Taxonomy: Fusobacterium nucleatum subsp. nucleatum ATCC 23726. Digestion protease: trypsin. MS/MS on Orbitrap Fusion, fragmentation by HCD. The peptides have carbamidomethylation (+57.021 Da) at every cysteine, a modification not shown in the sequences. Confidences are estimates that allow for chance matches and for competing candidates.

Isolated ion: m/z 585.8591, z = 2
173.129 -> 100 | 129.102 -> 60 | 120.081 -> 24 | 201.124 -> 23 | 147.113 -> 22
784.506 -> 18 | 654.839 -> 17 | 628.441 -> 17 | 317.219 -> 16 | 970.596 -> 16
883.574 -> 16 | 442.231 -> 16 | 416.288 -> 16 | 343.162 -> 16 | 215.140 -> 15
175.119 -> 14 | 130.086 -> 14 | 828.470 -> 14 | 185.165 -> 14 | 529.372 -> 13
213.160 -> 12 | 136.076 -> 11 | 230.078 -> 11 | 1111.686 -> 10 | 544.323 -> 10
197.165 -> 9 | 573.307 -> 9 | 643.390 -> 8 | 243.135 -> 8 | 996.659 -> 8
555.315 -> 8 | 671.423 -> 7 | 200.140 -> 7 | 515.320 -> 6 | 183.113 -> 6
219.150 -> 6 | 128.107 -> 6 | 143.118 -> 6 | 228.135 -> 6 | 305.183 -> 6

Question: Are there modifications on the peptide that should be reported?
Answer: None to report.

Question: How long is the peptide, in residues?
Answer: The peptide has 11 residues.

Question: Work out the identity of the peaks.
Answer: 129.102 -> y1-H2O+, 130.086 -> y1-NH3+, 147.113 -> y1+, 173.129 -> a2+, 183.113 -> b2-H2O+, 201.124 -> b2+, 317.219 -> y3+, 343.162 -> internal-DNI, 416.288 -> y4+, 442.231 -> internal-VDNI, 529.372 -> y5+, 628.441 -> y6+, 970.596 -> y9+

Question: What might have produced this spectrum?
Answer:
1. TVDNIVLVGIK: confident, 99%
Probable second peptide in the scan: KLSGMEDLVLRPLSAK (3+, m/z 586.34): 305.183 -> y3+, 515.320 -> y5+, 671.423 -> y6+, 784.506 -> y7+, 883.574 -> y8+, 996.659 -> y9+, 1111.686 -> y10+